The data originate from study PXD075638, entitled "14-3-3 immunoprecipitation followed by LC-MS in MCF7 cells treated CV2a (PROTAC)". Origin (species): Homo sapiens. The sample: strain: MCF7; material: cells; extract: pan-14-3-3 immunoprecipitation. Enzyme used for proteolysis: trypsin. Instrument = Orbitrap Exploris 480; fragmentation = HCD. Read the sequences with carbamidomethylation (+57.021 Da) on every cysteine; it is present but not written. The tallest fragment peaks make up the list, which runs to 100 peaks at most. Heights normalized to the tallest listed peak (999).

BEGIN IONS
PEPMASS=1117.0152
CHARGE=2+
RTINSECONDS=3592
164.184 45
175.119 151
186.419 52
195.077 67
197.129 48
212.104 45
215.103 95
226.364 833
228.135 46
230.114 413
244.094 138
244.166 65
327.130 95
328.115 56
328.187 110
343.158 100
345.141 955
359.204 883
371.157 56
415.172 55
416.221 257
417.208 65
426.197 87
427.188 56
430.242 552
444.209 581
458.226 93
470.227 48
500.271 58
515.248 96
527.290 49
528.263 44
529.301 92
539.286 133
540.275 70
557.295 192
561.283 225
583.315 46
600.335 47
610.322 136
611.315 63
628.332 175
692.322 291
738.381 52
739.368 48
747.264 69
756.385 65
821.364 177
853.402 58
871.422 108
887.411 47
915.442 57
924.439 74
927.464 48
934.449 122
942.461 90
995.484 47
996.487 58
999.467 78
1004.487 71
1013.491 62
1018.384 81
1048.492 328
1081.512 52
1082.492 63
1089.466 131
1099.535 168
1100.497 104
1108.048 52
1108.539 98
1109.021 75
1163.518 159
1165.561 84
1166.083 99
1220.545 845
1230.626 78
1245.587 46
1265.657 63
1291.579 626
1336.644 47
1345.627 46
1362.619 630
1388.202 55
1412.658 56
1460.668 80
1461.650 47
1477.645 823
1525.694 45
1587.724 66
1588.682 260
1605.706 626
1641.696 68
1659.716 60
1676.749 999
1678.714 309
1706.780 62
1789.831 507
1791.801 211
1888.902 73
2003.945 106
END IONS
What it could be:
1. TQDVLAQDAAGDNLEMMAPSR | 0.99
Modified residues: none
Chemical formula: C90H149N27O35S2
Monoisotopic mass: 2232.0151 Da
Precursor error: +0.3 ppm
Share of listed intensity explained: 72%
Observed mass: 2232.016 Da
Order not shown by the fragments: T1-Q2, P19-S20
Annotated peaks:
175.119: y_1
212.104: b_2-H2O
215.103: int. DV
228.135: int. NL
230.114: b_2
244.094: int. QD
327.130: b_3-H2O
328.115: b_3-NH3
328.187: int. DVL
345.141: b_3
359.204: y_3
426.197: b_4-H2O
427.188: b_4-NH3
430.242: y_4
444.209: b_4
529.301: a_5
539.286: b_5-H2O
540.275: b_5-NH3
557.295: b_5
561.283: y_5
600.335: a_6
610.322: b_6-H2O
628.332: b_6
692.322: y_6
738.381: b_7-H2O
739.368: b_7-NH3
756.385: b_7
821.364: y_7
853.402: b_8-H2O
871.422: b_8
924.439: b_9-H2O
934.449: y_8
942.461: b_9
995.484: b_10-H2O
996.487: b_10-H2O iso1
1013.491: b_10
1048.492: y_9
1163.518: y_10
1220.545: y_11
1291.579: y_12
1362.619: y_13
1412.658: b_14
1477.645: y_14
1588.682: y_15-NH3
1605.706: y_15
1659.716: y_16-NH3
1676.749: y_16
1789.831: y_17
1888.902: y_18